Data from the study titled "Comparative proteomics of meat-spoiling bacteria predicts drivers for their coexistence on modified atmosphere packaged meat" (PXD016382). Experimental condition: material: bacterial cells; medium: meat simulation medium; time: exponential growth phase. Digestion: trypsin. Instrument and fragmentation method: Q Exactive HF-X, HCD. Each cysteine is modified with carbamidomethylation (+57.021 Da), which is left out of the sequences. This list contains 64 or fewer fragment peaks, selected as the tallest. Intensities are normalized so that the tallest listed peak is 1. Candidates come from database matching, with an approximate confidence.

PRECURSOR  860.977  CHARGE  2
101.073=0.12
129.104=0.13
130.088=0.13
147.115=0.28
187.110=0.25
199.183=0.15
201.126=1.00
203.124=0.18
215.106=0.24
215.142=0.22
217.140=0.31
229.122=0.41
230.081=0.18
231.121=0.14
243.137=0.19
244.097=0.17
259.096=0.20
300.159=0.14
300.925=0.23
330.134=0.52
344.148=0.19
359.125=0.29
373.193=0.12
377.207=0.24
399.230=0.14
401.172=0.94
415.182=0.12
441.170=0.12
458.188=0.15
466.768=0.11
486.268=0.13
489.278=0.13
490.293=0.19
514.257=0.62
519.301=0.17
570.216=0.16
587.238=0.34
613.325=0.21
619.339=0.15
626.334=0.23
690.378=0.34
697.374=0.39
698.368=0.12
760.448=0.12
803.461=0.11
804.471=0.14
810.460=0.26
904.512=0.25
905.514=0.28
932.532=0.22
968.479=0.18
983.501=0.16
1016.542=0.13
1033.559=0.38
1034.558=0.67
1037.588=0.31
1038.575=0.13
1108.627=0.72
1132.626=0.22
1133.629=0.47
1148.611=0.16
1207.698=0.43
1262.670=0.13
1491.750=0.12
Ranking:
- DVDALVANLIAHDQVK, secure
Mods: none; Monoisotopic mass: 1719.9155 Da; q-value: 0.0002; Precursor neutral mass: 1719.939 Da
Peak assignments: b4+ (401.172); y10+ (1108.627); b5+ (514.257); b3+ (330.134); y11+ (1207.698); y6+ (697.374); y9+ (1037.588); y1+ (147.115); y7+ (810.460); a2+ (187.110); b2+ (215.106); y5+ (626.334); b6+ (613.325); y9++ (519.301); internal-VDAL (399.230); internal-DAL (300.159); y1-H2O+ (129.104); y1-NH3+ (130.088); y4+ (489.278); imm. Q (101.073); y15++ (803.461)
Another precursor seems to contribute: DIDNEVETLAELTEK (2+, m/z 859.93): b2+ (229.122); b3+ (344.148); y3+ (377.207); y4+ (490.293); b5+ (587.238); y5+ (619.339); y6+ (690.378); y8+ (904.512); y9+ (1033.559); y10+ (1132.626)